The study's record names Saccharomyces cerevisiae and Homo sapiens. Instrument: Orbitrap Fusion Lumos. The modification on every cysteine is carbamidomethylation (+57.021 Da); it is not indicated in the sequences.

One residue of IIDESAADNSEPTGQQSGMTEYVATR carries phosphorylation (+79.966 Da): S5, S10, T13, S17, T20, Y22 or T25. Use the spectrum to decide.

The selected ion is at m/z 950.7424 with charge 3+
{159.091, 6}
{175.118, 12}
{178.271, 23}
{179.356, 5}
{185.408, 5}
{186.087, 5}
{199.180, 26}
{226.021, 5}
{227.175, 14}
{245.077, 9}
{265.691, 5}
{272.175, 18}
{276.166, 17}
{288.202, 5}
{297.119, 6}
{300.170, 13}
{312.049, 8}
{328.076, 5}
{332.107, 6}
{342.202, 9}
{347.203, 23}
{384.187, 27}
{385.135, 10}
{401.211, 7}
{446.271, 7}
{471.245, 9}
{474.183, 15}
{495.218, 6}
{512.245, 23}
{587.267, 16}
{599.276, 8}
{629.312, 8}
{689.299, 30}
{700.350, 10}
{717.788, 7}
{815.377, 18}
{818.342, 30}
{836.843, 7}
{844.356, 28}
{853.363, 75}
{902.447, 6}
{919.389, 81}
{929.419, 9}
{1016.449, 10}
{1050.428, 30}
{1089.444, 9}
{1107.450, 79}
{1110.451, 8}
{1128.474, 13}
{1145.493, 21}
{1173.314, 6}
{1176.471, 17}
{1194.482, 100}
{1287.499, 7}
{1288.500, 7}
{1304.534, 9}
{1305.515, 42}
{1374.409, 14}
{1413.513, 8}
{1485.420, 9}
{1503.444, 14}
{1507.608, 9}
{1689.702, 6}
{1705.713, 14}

Checked against y5+ at 689.299 and y6+ at 818.342: Y22 fits, no fit for T20. The signal assigned to y2+ at 276.166, y3+ at 347.203 and y4+ at 446.271 is compatible with Y22 and not with T25. Ion(s) y5+ at 689.299, y7+ at 919.389 and y9+ at 1107.450: match for Y22, no match for S17. Position of the modification: Y22. Written out: IIDESAADNSEPTGQQSGMTEY(ph)VATR.

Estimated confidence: almost certain
Assigned peaks: 175.118 -> y1+, 186.087 -> int. GQ, 199.180 -> a2+, 227.175 -> b2+, 245.077 -> int. DE, 276.166 -> y2+, 332.107 -> int. DES, 342.202 -> b3+, 347.203 -> y3+, 384.187 -> int. PTGQ, 446.271 -> y4+, 471.245 -> b4+, 512.245 -> int. PTGQQ, 599.276 -> int. PTGQQS, 629.312 -> b6+, 689.299 -> y5+, 700.350 -> b7+, 815.377 -> b8+, 818.342 -> y6+, 844.356 -> y15-H2O++, 853.363 -> y15++, 919.389 -> y7+, 929.419 -> b9+, 1016.449 -> b10+, 1050.428 -> y8+, 1089.444 -> y9-H2O+, 1107.450 -> y9+, 1128.474 -> b11-NH3+, 1145.493 -> b11+, 1176.471 -> y10-H2O+, 1194.482 -> y10+, 1304.534 -> y11-H2O+, 1305.515 -> y11-NH3+, 1507.608 -> y13+, 1705.713 -> y15+